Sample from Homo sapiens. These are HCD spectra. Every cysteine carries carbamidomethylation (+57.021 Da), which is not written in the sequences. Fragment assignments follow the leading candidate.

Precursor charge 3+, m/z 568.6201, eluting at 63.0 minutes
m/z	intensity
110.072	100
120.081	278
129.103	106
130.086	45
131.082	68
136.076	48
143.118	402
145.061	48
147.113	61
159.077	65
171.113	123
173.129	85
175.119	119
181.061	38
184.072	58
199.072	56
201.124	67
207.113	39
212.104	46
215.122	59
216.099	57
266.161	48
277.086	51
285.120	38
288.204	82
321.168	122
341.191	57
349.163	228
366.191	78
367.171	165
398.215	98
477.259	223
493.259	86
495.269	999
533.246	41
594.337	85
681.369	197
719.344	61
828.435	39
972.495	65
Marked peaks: y1+ (147.113), y3+ (341.191), y4+ (398.215), y5+ (495.269), y6+ (594.337), y7+ (681.369), y8+ (828.435), y10+ (972.495), y1-H2O+ (129.103), y1-NH3+ (130.086), y2-H2O+ (266.161), internal SA-CO (131.082), internal GS (145.061), internal SA (159.077), internal SI-CO (173.129), internal SI (201.124), internal PGG (212.104), internal SAG (216.099), internal PGGH (349.163), immonium H (110.072), immonium F (120.081)
Assignment: LMESISAGSFSVPGGHK
Confidence: 0.99
Precursor error: +2.1 ppm | Backbone bonds with an ion: 8 of 16 | Source protein: Guanylate-binding protein 6 (GBP6, Q6ZN66) | Position in protein: 417-433 | Organism: Homo sapiens